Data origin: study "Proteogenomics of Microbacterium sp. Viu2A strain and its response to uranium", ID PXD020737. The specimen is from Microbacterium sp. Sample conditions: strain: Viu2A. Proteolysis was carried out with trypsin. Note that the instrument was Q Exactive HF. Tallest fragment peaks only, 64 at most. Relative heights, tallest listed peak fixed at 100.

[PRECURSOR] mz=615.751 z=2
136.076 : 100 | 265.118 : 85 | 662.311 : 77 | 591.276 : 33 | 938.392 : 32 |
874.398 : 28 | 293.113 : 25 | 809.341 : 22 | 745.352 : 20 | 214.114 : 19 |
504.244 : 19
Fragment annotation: 136.076 (immonium Y); 265.118 (a2); 293.113 (b2); 504.244 (y4); 591.276 (y5); 662.311 (y6); 745.352 (y7-CH4SO); 809.341 (y7); 874.398 (y8-CH4SO); 938.392 (y8)
Suggested sequence: YEEM(ox)ASEAER (0.99)
PTMs: oxidation on M4
Elemental formula: C49H75N13O22S
Calculated mass: 1229.4870 Da
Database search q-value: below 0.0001
Measured neutral mass: 1229.487 Da
Order not shown by the fragments: Y1-E2, E7-R10